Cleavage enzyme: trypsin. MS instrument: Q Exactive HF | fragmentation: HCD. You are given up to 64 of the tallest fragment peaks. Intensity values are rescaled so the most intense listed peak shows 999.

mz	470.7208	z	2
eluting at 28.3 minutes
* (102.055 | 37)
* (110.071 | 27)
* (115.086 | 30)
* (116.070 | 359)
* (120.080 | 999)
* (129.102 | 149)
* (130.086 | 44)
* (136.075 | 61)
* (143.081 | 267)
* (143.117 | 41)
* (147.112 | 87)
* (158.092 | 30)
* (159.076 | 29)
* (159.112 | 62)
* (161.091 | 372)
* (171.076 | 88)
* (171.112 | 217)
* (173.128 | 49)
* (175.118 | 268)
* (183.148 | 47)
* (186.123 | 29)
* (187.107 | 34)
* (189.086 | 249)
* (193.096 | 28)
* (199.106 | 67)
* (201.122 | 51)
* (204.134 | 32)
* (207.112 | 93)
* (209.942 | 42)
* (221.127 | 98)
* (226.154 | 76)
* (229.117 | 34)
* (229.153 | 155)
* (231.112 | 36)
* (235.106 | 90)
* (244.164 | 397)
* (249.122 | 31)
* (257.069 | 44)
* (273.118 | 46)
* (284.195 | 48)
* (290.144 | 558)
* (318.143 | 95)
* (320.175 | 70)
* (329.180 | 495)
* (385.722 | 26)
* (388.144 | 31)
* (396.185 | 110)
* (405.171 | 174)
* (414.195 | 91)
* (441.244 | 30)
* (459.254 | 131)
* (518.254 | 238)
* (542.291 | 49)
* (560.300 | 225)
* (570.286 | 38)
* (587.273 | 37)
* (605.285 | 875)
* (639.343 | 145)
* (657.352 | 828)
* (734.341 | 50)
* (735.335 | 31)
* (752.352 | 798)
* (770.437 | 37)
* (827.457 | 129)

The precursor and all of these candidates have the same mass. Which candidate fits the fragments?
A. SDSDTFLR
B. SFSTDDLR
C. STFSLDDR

Best fit: C
The number of matched b and y ions is 1 for A, 3 for B and 7 for C.

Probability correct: 0.99
Labelled peaks: 120.080: imm(F), 605.285: y5, 752.352: y6, 290.144: y2, 161.091: a2, 175.118: y1, 189.086: b2, 518.254: y4, 405.171: y3, 221.127: internal TF-28, 318.143: b3-18, 207.112: internal FS-28, 235.106: internal FS, 171.076: b2-18, 201.122: internal SL, 734.341: y6-18, 173.128: internal SL-28, 273.118: y2-17, 587.273: y5-18, 231.112: internal TF-18, 229.117: internal LD, 388.144: y3-17, 249.122: internal TF, 158.092: y1-17